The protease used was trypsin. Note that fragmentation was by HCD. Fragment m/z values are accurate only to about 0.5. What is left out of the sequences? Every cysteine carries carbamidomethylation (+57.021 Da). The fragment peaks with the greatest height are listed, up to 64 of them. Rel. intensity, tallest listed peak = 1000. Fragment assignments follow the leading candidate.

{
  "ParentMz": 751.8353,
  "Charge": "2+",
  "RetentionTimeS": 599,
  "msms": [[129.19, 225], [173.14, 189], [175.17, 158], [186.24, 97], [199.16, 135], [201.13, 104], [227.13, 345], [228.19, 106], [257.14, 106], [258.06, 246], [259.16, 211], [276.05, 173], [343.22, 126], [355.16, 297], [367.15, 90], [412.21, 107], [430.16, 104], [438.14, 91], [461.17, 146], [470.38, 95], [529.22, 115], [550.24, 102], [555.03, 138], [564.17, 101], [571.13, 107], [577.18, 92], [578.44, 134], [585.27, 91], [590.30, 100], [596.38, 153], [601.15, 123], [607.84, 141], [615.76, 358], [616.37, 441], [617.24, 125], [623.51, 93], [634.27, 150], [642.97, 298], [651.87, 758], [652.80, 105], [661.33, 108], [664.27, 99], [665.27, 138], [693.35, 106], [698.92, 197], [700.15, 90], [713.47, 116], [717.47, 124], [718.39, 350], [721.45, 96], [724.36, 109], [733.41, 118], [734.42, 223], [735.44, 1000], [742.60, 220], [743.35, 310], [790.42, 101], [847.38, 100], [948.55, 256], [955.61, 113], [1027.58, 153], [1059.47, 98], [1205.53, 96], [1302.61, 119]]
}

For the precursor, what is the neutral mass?
1501.656 Da, from (m/z − 1.00728) × 2.

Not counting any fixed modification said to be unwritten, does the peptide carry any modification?
No reportable modification.

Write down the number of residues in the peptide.
The peptide has 14 residues.

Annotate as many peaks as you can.
276.05 -> y2 +QE, 461.17 -> y4 +GK, 590.30 -> y5 +E, 661.33 -> y6 +A, 718.39 -> y7 +G, 847.38 -> y8 +E, 948.55 -> y9 +T, 1205.53 -> y11 +EQ, 1302.61 -> y12 +P, 651.87 -> y12++, 201.13 -> b2 +AE, 555.03 -> b5 +PEQ, 258.06 -> y2-H2O, 1059.47 -> y10-NH3, 173.14 -> a2

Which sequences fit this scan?
AEPEQTEGAEGKQE
Certainty: very strong
Other contenders: none close